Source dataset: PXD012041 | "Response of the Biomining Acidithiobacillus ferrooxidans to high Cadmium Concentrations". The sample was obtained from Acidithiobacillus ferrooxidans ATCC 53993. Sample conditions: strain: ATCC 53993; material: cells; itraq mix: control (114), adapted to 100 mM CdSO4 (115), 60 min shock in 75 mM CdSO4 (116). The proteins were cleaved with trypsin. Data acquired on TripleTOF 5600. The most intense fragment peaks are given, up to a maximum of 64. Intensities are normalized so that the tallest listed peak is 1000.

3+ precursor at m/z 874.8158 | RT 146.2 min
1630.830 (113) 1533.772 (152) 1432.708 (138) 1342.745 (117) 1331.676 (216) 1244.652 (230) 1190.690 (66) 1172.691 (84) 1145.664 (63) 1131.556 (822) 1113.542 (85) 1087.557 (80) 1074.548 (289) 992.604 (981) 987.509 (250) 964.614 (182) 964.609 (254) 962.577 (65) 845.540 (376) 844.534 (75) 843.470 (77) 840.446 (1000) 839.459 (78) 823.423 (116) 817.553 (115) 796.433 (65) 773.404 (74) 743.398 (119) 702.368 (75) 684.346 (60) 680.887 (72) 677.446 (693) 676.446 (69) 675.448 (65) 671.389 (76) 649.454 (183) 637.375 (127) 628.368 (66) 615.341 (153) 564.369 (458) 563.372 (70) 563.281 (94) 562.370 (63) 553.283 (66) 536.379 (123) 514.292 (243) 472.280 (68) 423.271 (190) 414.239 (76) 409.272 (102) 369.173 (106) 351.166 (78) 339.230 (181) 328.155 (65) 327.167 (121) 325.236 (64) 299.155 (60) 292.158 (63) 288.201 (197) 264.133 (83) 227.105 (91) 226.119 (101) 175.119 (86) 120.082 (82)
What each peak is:
175.119 → y1 +R
288.201 → y2 +I
514.292 → y4 +PE
615.341 → y5 +T
743.398 → y6 +Q
840.446 → y7 +P
987.509 → y8 +F
1074.548 → y9 +S
1131.556 → y10 +G
1244.652 → y11 +I
1331.676 → y12 +S
1432.708 → y13 +T
1533.772 → y14 +T
1630.830 → y15 +P
564.369 → b2 +[iTRAQ4plex]-FK[iTRAQ4plex]
677.446 → b3 +L
339.230 → b3++
845.540 → b5 +PA
423.271 → b5++
992.604 → b6 +F
1190.690 → b8 +PT
823.423 → y7-NH3
1113.542 → y10-H2O
1172.691 → b8-H2O
637.375 → b9-H2O++
680.887 → b10-H2O++
536.379 → a2
649.454 → a3
964.614 → a6
120.082 → F immonium
Candidate sequences:
#1 [iTRAQ4plex]-FK[iTRAQ4plex]LPAFPTTSIGSFPQTPEIR (confident, 99%)
Modified residues: an iTRAQ 4-plex tag on the N-terminus and an iTRAQ 4-plex tag on K2 | Theoretical neutral mass: 2621.4461 Da | Error: -7.8 ppm | Protein match: 5-methyltetrahydropteroyltriglutamate--homocysteine methyltransferase (metE, B5ELU7) | Taxon: Acidithiobacillus ferrooxidans